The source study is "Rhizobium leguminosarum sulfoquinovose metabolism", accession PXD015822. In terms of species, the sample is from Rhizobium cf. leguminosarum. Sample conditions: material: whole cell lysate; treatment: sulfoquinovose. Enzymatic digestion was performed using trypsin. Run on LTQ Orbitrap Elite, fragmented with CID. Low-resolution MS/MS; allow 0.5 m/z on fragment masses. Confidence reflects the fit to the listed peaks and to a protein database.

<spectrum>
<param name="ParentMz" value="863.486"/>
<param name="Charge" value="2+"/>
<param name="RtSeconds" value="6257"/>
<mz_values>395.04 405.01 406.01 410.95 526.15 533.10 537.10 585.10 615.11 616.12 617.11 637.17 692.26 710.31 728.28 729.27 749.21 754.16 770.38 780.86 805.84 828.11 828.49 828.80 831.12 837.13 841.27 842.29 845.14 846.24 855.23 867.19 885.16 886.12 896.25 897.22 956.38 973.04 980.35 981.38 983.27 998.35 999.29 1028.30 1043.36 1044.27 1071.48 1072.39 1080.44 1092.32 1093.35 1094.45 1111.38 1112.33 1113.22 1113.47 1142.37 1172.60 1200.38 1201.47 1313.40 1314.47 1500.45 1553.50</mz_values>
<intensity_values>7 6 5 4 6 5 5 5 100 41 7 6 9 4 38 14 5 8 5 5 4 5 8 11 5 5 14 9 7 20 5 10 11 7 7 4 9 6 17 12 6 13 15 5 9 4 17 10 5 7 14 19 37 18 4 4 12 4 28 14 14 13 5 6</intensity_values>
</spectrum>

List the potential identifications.
LLSVIEDDILPLTER (secure)

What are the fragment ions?
395.04 -> b4-H2O; 405.01 -> y3; 526.15 -> b5; 615.11 -> y5; 616.12 -> y5 isotope; 637.17 -> b6-H2O; 710.31 -> y6-H2O; 728.28 -> y6; 729.27 -> y6 isotope; 841.27 -> y7; 842.29 -> y7 isotope; 867.19 -> b8-H2O; 885.16 -> b8; 886.12 -> b8 isotope; 956.38 -> y8; 980.35 -> b9-H2O; 981.38 -> b9-H2O isotope; 998.35 -> b9; 1071.48 -> y9; 1072.39 -> y9 isotope; 1093.35 -> b10-H2O; 1111.38 -> b10; 1112.33 -> b10 isotope; 1200.38 -> y10; 1201.47 -> y10 isotope; 1313.40 -> y11; 1314.47 -> y11 isotope